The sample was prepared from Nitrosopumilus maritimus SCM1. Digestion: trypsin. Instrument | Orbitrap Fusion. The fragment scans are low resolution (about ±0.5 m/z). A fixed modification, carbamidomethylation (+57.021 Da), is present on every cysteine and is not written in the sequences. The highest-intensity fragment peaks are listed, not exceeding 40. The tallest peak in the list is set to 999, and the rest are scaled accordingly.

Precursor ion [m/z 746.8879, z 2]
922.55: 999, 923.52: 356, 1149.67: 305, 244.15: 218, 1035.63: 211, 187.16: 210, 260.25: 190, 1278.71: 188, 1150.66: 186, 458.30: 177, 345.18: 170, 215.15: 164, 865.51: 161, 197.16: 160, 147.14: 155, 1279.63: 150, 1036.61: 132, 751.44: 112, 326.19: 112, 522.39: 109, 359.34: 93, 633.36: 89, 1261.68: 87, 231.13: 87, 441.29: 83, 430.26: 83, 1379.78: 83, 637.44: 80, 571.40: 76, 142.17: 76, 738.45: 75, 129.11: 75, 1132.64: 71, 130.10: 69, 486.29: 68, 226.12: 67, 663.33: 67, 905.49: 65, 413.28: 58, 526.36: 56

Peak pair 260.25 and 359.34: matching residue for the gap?
The peaks are 99.09 apart, matching valine (V) with residue mass 99.07.

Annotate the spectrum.
147.14: y(1) +K, 260.25: y(2) +I, 359.34: y(3) +V, 522.39: y(4) +Y, 637.44: y(5) +D, 751.44: y(6) +N, 865.51: y(7) +N, 922.55: y(8) +G, 1035.63: y(9) +L, 1149.67: y(10) +N, 1278.71: y(11) +E, 1379.78: y(12) +T, 215.15: b(2) +IT, 458.30: b(4) +EN, 571.40: b(5) +L, 129.11: y(1)-H2O, 905.49: y(8)-NH3, 1132.64: y(10)-NH3, 1261.68: y(11)-NH3, 197.16: b(2)-H2O, 326.19: b(3)-H2O, 441.29: b(4)-NH3, 187.16: a(2), 430.26: a(4), 923.52: y(8) iso1, 1036.61: y(9) iso1, 1150.66: y(10) iso1, 1279.63: y(11) iso1

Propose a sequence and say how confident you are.
#1 ITENLGNNDYVIK (99%)

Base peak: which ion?
m/z: 922.55 | Ion: y(8) | Description: the last 8 residues (GNNDYVIK), charge 1+